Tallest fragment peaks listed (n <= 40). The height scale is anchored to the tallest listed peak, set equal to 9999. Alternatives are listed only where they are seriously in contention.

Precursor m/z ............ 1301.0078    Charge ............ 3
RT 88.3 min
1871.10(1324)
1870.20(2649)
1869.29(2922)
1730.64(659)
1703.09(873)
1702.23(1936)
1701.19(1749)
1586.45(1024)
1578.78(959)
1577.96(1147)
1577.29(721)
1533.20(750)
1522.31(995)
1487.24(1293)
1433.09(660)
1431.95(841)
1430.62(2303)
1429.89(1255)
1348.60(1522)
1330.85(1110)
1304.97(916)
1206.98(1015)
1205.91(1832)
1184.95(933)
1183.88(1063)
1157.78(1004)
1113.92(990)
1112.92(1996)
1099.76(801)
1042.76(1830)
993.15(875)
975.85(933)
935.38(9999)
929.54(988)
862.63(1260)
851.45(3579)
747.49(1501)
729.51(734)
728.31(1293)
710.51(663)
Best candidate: K[Carboxymethyl]GSITSVQAIYVPADDLTDPAPATTFAHLDATTVLSR, 0.30
Annotated peaks: 935.38: y18^2, 851.45: y16^2, 1869.29: y18, 1870.20: y18 13C, 1112.92: y10, 1702.23: y16 13C, 1205.91: y23-18^2, 1701.19: y16, 1348.60: y26^2, 747.49: y7, 862.63: y8, 1429.89: y27^2, 1577.96: b30^2, 1330.85: y12, 1183.88: y11, 1113.92: y10 13C, 1184.95: y11 13C, 975.85: y9, 1431.95: y13, 1099.76: y21^2, 1533.20: y14, 1577.29: y30-18^2, 1433.09: y13 13C

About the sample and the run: The biological source of the sample is Mus musculus. Proteomic study of mouse soleus muscle under altered gravity (spaceflight, hypergravity and hindlimb unloading) to find gravity-responsive proteins linked to muscle and bone loss. Muscles from male C57BL/6J mice were analysed against matched controls, and soluble and insoluble protein fractions appear to have been measured separately. Soleus muscle proteins, apparently split into soluble and insoluble fractions, tryptic digestion, LC-MS/MS data-dependent acquisition on LTQ Orbitrap Elite; Mascot search against UniProt, 1% FDR; label-free quantification in Progenesis. Enzymatic digestion was performed using trypsin. Instrument = LTQ Orbitrap Elite; fragmentation = CID. Fragment tolerance: 0.5 m/z.